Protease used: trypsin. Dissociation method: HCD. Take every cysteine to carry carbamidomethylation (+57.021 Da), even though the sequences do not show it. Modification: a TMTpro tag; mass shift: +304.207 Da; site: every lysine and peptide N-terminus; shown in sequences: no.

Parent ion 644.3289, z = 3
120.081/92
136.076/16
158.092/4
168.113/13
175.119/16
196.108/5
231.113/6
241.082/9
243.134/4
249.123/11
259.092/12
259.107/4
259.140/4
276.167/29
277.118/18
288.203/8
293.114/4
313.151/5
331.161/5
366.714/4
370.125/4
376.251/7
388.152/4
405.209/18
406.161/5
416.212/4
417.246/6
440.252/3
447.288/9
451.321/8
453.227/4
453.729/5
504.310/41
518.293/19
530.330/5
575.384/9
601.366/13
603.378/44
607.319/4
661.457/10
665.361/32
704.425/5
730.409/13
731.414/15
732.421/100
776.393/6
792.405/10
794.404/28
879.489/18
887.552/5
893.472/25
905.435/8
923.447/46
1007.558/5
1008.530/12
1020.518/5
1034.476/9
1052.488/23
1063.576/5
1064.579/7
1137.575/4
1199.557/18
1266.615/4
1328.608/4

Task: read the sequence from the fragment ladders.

Charge 3+ and m/z 644.3289 put the neutral mass of the precursor at 1929.965 Da.

y ions read from the C-terminal end; the starting point is water plus a proton (19.018):
y1 175.119: +156.101 = R
y2 276.167: +101.048 = T
y3 405.209: +129.042 = E
y4 518.293: +113.084 = L/I
y5 665.361: +147.068 = F
y6 794.404: +129.043 = E
y7 923.447: +129.043 = E
y8 1052.488: +129.041 = E
y9 1199.557: +147.069 = F
y10 1328.608: +129.051 = E
What remains between the final y ion and the whole peptide (MH+)? 602.36 = a gap of unknown composition

b ions read from the N-terminal end; the starting point is a proton (1.007):
b1 376.251: +375.244 = A with the terminal +304.21
b2 447.288: +71.037 = A
b3 504.310: +57.022 = G
b4 603.378: +99.068 = V
b5 732.421: +129.043 = E
b6 879.489: +147.068 = F
b7 1008.530: +129.041 = E
b8 1137.575: +129.045 = E
b9 1266.615: +129.040 = E

It matches AAGVEFEEEFLETR, which is 1929.964 Da by calculation. These steps cannot tell L from I.

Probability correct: 0.99
Interpreted peaks: 175.12 = y1 | 276.17 = y2 | 405.21 = y3 | 518.29 = y4 | 665.36 = y5 | 794.40 = y6 | 923.45 = y7 | 1052.49 = y8 | 1199.56 = y9 | 1328.61 = y10 | 376.25 = b1 | 447.29 = b2 | 504.31 = b3 | 603.38 = b4 | 732.42 = b5 | 879.49 = b6 | 1008.53 = b7 | 1137.58 = b8 | 1266.62 = b9 | 158.09 = y1-NH3 | 259.14 = y2-NH3 | 776.39 = y6-H2O | 905.44 = y7-H2O | 1034.48 = y8-H2O | 575.38 = a4 | 704.43 = a5 | 241.08 = EE-H2O internal | 243.13 = LE internal | 249.12 = EF-CO internal | 259.09 = EE internal | 259.11 = EF-H2O internal | 277.12 = EF internal | 388.15 = EFE-H2O internal | 406.16 = EFE internal | 120.08 = immonium F